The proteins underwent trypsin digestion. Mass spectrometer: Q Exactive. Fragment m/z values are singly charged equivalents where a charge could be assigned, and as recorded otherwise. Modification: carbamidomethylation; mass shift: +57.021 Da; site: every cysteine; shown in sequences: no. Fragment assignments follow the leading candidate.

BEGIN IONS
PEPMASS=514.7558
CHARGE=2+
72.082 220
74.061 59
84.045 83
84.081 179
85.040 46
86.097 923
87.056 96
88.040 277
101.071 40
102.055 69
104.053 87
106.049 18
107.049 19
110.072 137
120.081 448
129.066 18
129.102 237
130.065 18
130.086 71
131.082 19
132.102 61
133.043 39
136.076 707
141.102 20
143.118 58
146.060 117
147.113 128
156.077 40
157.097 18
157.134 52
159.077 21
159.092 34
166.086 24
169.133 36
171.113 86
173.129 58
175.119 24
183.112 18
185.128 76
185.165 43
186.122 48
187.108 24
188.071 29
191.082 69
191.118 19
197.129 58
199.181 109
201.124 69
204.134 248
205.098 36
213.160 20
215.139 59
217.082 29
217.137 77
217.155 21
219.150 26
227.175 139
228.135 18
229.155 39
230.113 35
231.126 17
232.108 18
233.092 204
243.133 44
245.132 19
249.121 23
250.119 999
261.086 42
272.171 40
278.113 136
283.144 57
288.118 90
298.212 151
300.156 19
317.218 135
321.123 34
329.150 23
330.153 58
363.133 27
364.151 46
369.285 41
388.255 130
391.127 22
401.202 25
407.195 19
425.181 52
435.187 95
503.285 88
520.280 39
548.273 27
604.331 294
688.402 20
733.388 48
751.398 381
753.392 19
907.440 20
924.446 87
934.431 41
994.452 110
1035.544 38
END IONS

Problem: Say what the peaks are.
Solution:
* 74.061 = Imm-T
* 84.081 = Imm-K-NH3
* 86.097 = Imm-L/I
* 87.056 = a1
* 88.040 = Imm-D
* 120.081 = Imm-F
* 129.102 = y1-H2O
* 130.086 = y1-NH3
* 136.076 = Imm-Y
* 143.118 = int LG-CO
* 147.113 = y1
* 157.134 = int AL-CO
* 171.113 = int LG
* 185.128 = int AL
* 186.122 = y2-H2O
* 187.108 = y2-NH3
* 204.134 = y2
* 217.082 = int TD
* 249.121 = int FT
* 250.119 = a2
* 261.086 = b2-NH3
* 278.113 = b2
* 288.118 = int TDA
* 300.156 = int DAL
* 317.218 = y3
* 364.151 = int FTD
* 388.255 = y4
* 401.202 = int TDAL
* 425.181 = b3
* 435.187 = int FTDA
* 503.285 = y5
* 604.331 = y6
* 733.388 = y7-H2O
* 751.398 = y7

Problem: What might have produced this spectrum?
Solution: NYFTDALGK (confidence 99%)

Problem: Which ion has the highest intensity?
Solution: For m/z 250.119, the assignment is a2: the first 2 residues (NY), charge 1+, minus CO.

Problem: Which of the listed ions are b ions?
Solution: b2 and b3.

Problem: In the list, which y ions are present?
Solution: y1, y2, y3, y4, y5, y6 and y7.